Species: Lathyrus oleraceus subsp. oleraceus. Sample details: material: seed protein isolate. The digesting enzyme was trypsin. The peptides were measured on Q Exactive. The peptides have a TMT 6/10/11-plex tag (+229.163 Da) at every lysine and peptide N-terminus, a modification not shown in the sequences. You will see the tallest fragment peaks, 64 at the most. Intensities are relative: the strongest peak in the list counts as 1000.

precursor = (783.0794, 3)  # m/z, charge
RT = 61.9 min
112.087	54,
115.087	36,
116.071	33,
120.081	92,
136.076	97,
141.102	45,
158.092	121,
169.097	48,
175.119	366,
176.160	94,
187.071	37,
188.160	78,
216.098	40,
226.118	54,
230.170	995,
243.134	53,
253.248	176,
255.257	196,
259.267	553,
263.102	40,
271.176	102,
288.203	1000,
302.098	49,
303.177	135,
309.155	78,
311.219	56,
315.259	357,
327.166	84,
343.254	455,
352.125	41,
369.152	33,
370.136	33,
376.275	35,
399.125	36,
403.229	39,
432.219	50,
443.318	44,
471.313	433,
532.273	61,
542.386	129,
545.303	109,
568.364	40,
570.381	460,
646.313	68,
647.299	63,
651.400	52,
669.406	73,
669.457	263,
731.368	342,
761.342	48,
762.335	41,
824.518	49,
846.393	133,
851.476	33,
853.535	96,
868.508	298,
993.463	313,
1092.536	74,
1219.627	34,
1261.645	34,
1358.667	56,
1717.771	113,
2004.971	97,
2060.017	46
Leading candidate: LPAGTIAYLANRDDNEDLR picked at isotope +1 (0.55); or LPAGTIAYLAN[Deamidated]RDDNEDLR (0.20); or LPAGTIAYLANRDDN[Deamidated]EDLR (0.15)
Matched peaks for the first candidate:
mz,ion
175.119,y1
288.203,y2
403.229,y3
532.273,y4
646.313,y5
761.342,y6
343.254,b1
568.364,b4
669.406,b5
853.535,b7
158.092,y1-NH3
271.176,y2-NH3
651.400,b5-H2O
315.259,a1
226.118,internal-PAG
327.166,internal-PAGT
112.087,imm. R-NH3
136.076,imm. Y
230.170,whole tag